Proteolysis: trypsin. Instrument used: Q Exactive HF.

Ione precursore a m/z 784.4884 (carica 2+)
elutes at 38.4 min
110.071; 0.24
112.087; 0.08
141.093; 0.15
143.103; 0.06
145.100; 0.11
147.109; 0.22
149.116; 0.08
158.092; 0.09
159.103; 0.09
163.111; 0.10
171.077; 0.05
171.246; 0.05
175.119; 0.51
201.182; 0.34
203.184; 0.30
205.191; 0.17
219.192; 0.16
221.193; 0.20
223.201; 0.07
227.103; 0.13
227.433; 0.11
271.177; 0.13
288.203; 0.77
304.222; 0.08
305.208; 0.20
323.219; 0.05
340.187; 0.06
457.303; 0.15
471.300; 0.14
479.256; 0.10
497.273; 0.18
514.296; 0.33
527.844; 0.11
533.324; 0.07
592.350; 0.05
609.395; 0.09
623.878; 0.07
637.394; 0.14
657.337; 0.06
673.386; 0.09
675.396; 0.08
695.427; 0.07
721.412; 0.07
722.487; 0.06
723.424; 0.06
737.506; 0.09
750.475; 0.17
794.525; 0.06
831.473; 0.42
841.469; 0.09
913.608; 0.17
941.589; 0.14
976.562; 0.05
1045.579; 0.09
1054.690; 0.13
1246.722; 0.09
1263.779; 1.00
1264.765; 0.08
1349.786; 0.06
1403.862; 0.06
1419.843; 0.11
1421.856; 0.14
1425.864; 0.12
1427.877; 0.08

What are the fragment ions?
112.09 is R-NH3 immonium, 158.09 is y1-NH3, 175.12 is y1, 227.10 is PE internal, 271.18 is y2-NH3, 288.20 is y2, 340.19 is IPE internal, 497.27 is y4-NH3, 514.30 is y4, 527.84 is b4^2, 737.51 is b1, 794.53 is b2, 831.47 is y7, 913.61 is a3, 941.59 is b3, 1054.69 is b4, 1263.78 is b6-NH3

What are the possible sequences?
[iTRAQ8plex]-K[iTRAQ8plex]GFIPEIR (highly likely)